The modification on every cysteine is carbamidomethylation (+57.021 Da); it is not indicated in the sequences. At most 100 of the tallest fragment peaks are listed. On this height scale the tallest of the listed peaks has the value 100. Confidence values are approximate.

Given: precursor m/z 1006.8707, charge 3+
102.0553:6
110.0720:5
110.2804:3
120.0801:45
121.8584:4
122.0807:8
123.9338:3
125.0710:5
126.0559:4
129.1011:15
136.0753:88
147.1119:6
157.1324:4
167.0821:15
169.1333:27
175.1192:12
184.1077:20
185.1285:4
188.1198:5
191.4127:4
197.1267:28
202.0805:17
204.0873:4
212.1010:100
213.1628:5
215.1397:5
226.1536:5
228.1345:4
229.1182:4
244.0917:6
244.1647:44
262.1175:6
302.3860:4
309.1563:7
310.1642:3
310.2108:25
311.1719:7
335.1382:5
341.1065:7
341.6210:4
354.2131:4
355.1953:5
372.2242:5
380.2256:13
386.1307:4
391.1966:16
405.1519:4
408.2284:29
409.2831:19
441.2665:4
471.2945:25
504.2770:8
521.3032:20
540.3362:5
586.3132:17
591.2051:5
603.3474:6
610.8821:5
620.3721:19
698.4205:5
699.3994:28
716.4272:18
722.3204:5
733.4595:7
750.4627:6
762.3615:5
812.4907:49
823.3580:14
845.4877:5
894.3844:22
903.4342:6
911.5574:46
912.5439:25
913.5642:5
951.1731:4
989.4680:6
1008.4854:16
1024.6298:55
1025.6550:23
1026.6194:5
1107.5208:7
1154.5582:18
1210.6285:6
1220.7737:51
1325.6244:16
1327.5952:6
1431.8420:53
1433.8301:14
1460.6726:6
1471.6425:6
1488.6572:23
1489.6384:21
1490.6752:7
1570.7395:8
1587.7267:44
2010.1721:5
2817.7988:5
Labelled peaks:
mz,ion
147.11,y1 +K
244.16,y2 +P
372.22,y3 +Q
471.29,y4 +V
586.31,y5 +D
699.40,y6 +I
812.49,y7 +I
911.56,y8 +V
1024.63,y9 +L
1220.77,y11 +PV
610.88,y11++
1431.84,y13 +PN
716.43,y13++
244.09,b2 +EN
823.36,b7
894.38,b8 +A
1154.56,b10 +LF
1325.62,b12 +NG
1488.66,b13 +Y
1587.73,b14 +V
129.10,y1-H2O
226.15,y2-H2O
354.21,y3-H2O
355.20,y3-NH3
341.11,b3-H2O
989.47,b9-H2O
1471.64,b13-NH3
1570.74,b14-NH3
102.06,a1
1460.67,a13
157.13,int. AL-CO
169.13,int. VP-CO
184.11,int. PN-CO
185.13,int. AL
197.13,int. VP
212.10,int. PN
228.13,int. VQ
229.12,int. DL
262.12,int. FN
309.16,int. PNP
310.21,int. PVL
311.17,int. VPN
441.27,int. VIID
521.30,int. PNPVL
620.37,int. PNPVLV
110.07,imm(H)
120.08,imm(F)
136.08,imm(Y)
Putative peptide: ENDLDVHALFNGYVPNPVLVIIDVQPK, very high
Error: +1.3 ppm
Explained intensity: 72%
Observed mass: 3017.590 Da
Residues whose order the peaks leave open: E1-N2, D3-H7, L9-F10, N11-G12, P15-N16, P17-V18

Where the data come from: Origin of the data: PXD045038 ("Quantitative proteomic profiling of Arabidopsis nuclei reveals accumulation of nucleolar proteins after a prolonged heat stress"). The sample analysed here came from Arabidopsis thaliana. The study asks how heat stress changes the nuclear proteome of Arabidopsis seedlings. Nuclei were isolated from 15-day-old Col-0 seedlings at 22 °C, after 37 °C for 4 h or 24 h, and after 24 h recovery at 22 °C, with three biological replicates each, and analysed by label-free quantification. Sample conditions: strain: Col-0; material: seedling nuclei; time: 15-day-old seedlings; medium: MS medium with 1% sucrose; extract: nuclear protein extract. The protein sample was treated with trypsin for digestion. Mass spectrometer used: Q Exactive Plus.